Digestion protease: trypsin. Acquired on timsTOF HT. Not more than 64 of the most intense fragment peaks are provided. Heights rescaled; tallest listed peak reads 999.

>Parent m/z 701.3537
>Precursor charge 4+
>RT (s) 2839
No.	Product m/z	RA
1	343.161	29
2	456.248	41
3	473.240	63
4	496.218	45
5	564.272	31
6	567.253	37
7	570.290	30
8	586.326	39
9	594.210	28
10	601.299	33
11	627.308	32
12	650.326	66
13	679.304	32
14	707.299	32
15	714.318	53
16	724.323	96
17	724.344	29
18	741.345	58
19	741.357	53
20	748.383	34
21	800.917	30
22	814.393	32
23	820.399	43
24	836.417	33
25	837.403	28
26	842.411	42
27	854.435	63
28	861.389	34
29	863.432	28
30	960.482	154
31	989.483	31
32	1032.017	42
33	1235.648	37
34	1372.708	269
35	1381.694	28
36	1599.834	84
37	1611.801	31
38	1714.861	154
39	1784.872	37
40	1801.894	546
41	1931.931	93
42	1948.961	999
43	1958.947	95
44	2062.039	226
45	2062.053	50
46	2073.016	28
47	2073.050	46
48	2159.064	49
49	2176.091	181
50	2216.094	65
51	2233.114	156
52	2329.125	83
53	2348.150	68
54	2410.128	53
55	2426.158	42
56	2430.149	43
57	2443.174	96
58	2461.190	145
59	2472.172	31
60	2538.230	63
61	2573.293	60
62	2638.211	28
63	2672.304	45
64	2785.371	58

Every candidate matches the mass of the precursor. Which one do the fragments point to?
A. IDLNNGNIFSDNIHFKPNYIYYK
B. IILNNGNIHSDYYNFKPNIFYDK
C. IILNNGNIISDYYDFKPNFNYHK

A, that is, IDLNNGNIFSDNIHFKPNYIYYK. b and y ions with a match: 21 for A, 1 for B and 0 for C.

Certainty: firm
Peaks accounted for:
* 473.240 = y3
* 586.326 = y4
* 863.432 = y6
* 960.482 = y7
* 1235.648 = y9
* 1372.708 = y10
* 1599.834 = y12
* 1714.861 = y13
* 1801.894 = y14
* 601.299 = y14+++
* 1948.961 = y15
* 650.326 = y15+++
* 2062.039 = y16
* 2176.091 = y17
* 2233.114 = y18
* 2461.190 = y20
* 456.248 = b4
* 570.290 = b5
* 627.308 = b6
* 741.357 = b7
* 854.435 = b8
* 1784.872 = y14-NH3
* 1931.931 = y15-NH3
* 2159.064 = y17-NH3
* 2216.094 = y18-NH3
* 2329.125 = y19-H2O
* 2443.174 = y20-H2O
* 2672.304 = y22-NH3
* 724.323 = b7-NH3
* 343.161 = internal-DLN